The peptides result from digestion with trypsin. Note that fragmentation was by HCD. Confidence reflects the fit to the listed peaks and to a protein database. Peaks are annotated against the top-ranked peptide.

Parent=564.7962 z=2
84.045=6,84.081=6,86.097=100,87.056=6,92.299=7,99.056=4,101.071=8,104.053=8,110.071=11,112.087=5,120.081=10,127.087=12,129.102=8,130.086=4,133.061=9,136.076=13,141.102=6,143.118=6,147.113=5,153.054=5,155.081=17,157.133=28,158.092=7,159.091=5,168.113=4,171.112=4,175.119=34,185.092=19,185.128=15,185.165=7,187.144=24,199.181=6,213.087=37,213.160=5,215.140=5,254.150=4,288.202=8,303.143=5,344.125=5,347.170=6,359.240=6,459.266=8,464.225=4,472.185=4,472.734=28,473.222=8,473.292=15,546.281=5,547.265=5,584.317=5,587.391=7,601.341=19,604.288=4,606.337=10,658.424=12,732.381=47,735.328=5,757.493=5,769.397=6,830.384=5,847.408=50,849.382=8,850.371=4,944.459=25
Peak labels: y1 +R 175.119 | y2 +L 288.202 | y3 +A 359.240 | y5 +QN 601.341 | y6 +M 732.381 | y7 +D 847.408 | y8 +P 944.459 | y8++ 472.734 | b2 +IA 185.128 | y1-NH3 158.092 | y5-NH3 584.317 | y7-NH3 830.384 | y8-NH3++ 464.225 | a2 157.133 | PD-CO internal 185.092 | PD internal 213.087 | PDM internal 344.125 | PDMQ internal 472.185 | immonium Q-NH3 84.045 | immonium L/I 86.097 | immonium N 87.056 | immonium Q 101.071 | immonium M 104.053 | immonium R-NH3 112.087
Top hit: IAPDMQNALR
Est. probability: 99%
Runners-up: -
Mods: none
Error: +1.9 ppm
Intensity explained: 62%
Neutral mass: 1127.578 Da
Termini: one end was not made by the enzyme
Residues whose order the peaks leave open: I1-A2, Q6-N7